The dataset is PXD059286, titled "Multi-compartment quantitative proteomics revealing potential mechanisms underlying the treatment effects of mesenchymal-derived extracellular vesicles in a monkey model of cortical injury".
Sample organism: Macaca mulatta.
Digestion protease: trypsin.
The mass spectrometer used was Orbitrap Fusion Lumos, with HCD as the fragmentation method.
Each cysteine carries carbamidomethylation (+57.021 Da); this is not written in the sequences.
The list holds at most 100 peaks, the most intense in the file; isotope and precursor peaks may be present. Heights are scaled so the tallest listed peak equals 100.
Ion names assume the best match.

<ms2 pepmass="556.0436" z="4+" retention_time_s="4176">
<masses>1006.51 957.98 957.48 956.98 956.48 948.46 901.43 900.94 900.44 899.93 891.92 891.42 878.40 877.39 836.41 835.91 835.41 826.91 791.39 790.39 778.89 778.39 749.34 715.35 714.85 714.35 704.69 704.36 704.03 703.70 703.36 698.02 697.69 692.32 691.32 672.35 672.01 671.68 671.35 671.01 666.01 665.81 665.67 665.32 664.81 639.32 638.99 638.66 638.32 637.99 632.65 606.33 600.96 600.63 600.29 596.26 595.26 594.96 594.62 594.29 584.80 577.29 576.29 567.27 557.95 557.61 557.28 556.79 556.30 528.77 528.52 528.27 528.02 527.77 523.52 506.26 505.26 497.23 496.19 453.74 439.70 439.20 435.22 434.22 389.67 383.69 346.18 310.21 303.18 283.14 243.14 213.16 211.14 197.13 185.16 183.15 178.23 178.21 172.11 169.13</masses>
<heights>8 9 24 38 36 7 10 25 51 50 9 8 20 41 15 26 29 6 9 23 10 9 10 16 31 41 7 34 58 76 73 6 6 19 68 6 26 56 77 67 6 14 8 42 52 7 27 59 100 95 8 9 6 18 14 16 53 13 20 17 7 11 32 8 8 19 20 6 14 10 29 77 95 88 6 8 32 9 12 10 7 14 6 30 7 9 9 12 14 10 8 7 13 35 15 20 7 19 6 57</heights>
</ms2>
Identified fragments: 346.18 [y3] | 606.33 [y5] | 527.77 [y8 2+] | 584.80 [y9 2+] | 664.81 [y10 2+] | 714.35 [y11 2+] | 778.39 [y12 2+] | 835.41 [y13 2+] | 899.93 [y14 2+] | 600.29 [y14 3+] | 956.48 [y15 2+] | 637.99 [y15 3+] | 671.01 [y16 3+] | 703.36 [y17 3+] | 211.14 [b2] | 310.21 [b3] | 891.42 [y14-NH3 2+] | 183.15 [a2] | 169.13 [internal PV-CO] | 185.16 [internal VI-CO] | 197.13 [internal PV] | 213.16 [internal VI] | 528.27 [y8 2+ 13C] | 528.77 [y8 2+ 13C2] | 600.63 [y14 3+ 13C] | 600.96 [y14 3+ 13C2] | 638.32 [y15 3+ 13C] | 638.66 [y15 3+ 13C2] | 638.99 [y15 3+ 13C3] | 665.32 [y10 2+ 13C] | 665.81 [y10 2+ 13C2] | 671.35 [y16 3+ 13C] | 671.68 [y16 3+ 13C2] | 672.01 [y16 3+ 13C3] | 703.70 [y17 3+ 13C] | 704.03 [y17 3+ 13C2] | 704.36 [y17 3+ 13C3] | 714.85 [y11 2+ 13C] | 715.35 [y11 2+ 13C2] | 778.89 [y12 2+ 13C] | 835.91 [y13 2+ 13C] | 836.41 [y13 2+ 13C2] | 891.92 [y14-NH3 2+ 13C] | 900.44 [y14 2+ 13C] | 900.94 [y14 2+ 13C2] | 901.43 [y14 2+ 13C3] | 956.98 [y15 2+ 13C] | 957.48 [y15 2+ 13C2] | 957.98 [y15 2+ 13C3]
Assignment: LPVIENKVCNRYEFLNGR
ID confidence: very high
Elemental formula: C98H157N29O28S
Monoisotopic mass: 2220.1474 Da
Precursor error: -0.9 ppm
Explained intensity: 67%
Bond coverage: 12 of 17
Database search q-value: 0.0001
Source protein: Plasminogen (PLG, A0A5F7ZJ53)
Position in protein: 721-738
Probable co-eluting peptide: DWHGVPGQVDAAMAGR/3 at m/z 556.26, with 303.18 [y3] | 434.22 [y4] | 496.19 [b4] | 505.26 [y5] | 576.29 [y6] | 595.26 [b5] | 691.32 [y7] | 749.34 [b7] | 790.39 [y8] | 877.39 [b8]